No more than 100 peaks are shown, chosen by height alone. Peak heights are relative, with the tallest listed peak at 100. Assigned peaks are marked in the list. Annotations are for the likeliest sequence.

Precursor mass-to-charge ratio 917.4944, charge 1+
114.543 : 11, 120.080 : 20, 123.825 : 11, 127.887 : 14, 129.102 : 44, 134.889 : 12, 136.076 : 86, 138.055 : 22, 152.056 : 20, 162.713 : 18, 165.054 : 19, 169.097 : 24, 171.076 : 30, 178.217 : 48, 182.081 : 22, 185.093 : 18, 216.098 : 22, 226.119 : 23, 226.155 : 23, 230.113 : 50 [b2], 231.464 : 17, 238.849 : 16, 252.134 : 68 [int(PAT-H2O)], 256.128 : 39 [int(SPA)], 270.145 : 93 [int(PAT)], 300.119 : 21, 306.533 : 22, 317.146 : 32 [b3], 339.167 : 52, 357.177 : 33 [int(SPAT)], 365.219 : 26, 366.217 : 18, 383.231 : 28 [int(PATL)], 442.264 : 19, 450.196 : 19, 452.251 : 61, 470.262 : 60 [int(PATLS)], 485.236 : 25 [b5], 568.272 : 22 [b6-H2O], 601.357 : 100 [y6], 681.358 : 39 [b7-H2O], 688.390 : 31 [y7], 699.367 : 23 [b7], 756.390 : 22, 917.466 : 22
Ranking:
1) TQSPATLSL - 99%
Mods: none
Chemical formula: C39H68N10O15
Mass error: +0.6 ppm
Matched intensity: 44%
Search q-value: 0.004
Order not shown by the fragments: T1-Q2, P4-A5, T6-L7, S8-L9

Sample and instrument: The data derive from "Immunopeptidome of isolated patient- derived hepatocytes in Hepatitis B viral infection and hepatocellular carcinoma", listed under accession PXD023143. Sample origin: Homo sapiens. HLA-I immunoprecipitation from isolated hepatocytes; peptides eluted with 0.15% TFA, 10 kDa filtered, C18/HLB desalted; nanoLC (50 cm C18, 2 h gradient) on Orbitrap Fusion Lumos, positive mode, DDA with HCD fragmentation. Recorded for this sample: extract: HLA-I bound peptides (immunoprecipitation). Digestion enzyme: none used. Instrument used: Orbitrap Fusion Lumos. Fragmentation used: HCD.